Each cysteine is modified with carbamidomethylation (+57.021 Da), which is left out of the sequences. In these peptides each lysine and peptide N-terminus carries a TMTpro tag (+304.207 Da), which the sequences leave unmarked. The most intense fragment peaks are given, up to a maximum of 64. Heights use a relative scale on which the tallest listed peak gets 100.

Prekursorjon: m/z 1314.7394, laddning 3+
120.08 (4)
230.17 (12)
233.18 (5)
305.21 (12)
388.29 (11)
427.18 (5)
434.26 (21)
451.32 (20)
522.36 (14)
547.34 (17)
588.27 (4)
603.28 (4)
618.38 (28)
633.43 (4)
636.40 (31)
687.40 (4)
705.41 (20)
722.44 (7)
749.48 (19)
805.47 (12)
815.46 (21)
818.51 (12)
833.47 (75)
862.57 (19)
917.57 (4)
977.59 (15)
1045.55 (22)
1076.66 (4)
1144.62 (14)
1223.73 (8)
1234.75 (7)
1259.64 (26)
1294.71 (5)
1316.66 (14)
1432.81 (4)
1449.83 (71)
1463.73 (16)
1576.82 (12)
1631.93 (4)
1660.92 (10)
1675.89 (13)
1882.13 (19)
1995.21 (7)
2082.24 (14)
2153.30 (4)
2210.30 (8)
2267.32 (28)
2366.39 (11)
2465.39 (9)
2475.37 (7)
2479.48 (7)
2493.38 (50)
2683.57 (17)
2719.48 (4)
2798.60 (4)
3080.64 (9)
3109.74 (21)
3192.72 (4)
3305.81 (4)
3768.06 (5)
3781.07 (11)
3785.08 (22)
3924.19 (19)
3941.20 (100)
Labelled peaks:
mz,ion
120.08,imm. F
305.21,cleaved tag
427.18,internal PDVD
434.26,b1
451.32,y1
522.36,y2
547.34,b2
588.27,internal PEFVD
618.38,b3
633.43,internal SLK
636.40,y3
687.40,b4-H2O
705.41,b4
749.48,y4
805.47,a5
815.46,b5-H2O
833.47,b5
862.57,y5
977.59,y6
1045.55,b7
1076.66,y7
1144.62,b8
1223.73,y8
1259.64,b9
1316.66,b10
1432.81,y10-NH3
1449.83,y10
1463.73,b11
1576.82,b12
1675.89,b13
1882.13,y11
1995.21,y12
2082.24,y13
2153.30,y14
2210.30,y15
2267.32,y16
2366.39,y17
2465.39,a19
2475.37,b19-H2O
2479.48,y18
2493.38,b19
2683.57,y20
2719.48,b21
2798.60,y21
3080.64,b24
3109.74,y24
Plausible peptides:
1. ELASQPDVDGFLVGGASLKPEFVDIINAK: 99%
Elemental formula: C161[13C]21H292N36[15N]6O53 | Theoretical neutral mass: 3941.1972 Da | Share of listed intensity explained: 76% | Bonds covered: 26 of 28 | Stretches of unproven order: P6-D7, P20-E21

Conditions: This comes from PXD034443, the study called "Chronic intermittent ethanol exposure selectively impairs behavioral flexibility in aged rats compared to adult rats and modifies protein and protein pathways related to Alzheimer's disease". The biological material was derived from Rattus norvegicus. Sample conditions: material: hippocampus; time: young adult (8 weeks old at start); tmt mix: ethanol gavage and water gavage rats; fraction: 8. Peptides were produced with trypsin as the protease. Mass spectrometer used: Q Exactive HF.